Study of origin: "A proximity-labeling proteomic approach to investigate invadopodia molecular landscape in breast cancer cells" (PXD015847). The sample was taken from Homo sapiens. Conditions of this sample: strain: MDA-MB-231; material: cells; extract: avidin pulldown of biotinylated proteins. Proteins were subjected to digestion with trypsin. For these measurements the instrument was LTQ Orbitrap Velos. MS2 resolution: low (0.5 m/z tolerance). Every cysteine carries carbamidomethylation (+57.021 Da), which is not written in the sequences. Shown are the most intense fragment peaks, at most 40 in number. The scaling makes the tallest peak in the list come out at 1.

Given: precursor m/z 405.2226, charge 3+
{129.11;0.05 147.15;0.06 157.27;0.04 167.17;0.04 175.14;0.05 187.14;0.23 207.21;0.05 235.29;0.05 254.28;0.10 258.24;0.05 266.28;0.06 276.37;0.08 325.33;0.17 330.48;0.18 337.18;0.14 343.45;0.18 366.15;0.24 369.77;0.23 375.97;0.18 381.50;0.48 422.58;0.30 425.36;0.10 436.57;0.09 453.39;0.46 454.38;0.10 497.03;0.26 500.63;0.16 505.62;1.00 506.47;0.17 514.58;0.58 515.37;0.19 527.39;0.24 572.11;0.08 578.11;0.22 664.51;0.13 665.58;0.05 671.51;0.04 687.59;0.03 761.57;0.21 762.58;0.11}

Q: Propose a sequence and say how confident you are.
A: RPAQPHRPSPA - confident

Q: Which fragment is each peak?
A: 187.14 y2, 254.28 b2, 325.33 b3, 343.45 b9+++, 375.97 b10+++, 381.50 y7++, 422.58 b7++, 425.36 a4, 453.39 b4, 454.38 b4 isotope, 505.62 b9-H2O++, 514.58 b9++, 527.39 y5, 664.51 y6, 665.58 y6 isotope, 687.59 b6, 761.57 y7, 762.58 y7 isotope

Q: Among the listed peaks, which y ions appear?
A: y2, y5, y6 and y7.

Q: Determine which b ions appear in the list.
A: b2, b3, b4, b6, b7, b9 and b10.